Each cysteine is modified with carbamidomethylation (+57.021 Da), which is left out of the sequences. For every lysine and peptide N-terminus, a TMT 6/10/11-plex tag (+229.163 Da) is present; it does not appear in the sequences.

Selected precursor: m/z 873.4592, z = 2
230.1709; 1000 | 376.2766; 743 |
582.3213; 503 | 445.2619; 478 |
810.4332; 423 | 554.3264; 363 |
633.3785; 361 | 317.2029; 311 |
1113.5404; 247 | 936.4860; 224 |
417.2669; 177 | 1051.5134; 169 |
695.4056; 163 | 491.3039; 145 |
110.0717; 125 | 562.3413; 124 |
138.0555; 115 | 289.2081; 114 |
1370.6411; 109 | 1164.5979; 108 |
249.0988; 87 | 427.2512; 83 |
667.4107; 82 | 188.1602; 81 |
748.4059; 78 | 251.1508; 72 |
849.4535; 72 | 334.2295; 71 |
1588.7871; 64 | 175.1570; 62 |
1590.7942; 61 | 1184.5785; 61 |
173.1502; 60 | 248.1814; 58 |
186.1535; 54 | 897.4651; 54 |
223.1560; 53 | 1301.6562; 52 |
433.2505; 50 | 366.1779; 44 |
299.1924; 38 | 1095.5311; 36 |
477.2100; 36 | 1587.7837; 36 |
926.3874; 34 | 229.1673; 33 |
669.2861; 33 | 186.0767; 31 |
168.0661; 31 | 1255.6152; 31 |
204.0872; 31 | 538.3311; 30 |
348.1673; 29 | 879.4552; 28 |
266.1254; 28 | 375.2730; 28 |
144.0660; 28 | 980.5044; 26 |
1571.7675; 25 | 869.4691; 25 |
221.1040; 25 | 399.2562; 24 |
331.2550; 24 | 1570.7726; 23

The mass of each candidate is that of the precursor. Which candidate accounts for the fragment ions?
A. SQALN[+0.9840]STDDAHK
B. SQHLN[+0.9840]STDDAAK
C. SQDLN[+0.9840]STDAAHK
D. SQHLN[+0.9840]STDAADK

D = SQHLN[+0.9840]STDAADK.

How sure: confident
Peaks accounted for: 230.1709 is tag ion | 376.2766 is y1 | 582.3213 is b3 | 445.2619 is b2 | 810.4332 is b5 | 554.3264 is a3 | 633.3785 is y4 | 317.2029 is b1 | 1113.5404 is b8 | 936.4860 is y7 | 417.2669 is a2 | 1051.5134 is y8 | 695.4056 is b4 | 491.3039 is y2 | 110.0717 is imm(H) | 562.3413 is y3 | 289.2081 is a1 | 1370.6411 is b11 | 1164.5979 is y9 | 427.2512 is b2-H2O | 667.4107 is a4 | 748.4059 is y5 | 251.1508 is internal HL | 849.4535 is y6 | 1184.5785 is b9 | 897.4651 is b6 | 223.1560 is internal HL-CO | 1301.6562 is y10 | 366.1779 is internal HLN[+0.9840] | 1095.5311 is b8-H2O | 1255.6152 is b10 | 879.4552 is b6-H2O | 266.1254 is internal QH | 980.5044 is b7-H2O | 869.4691 is a6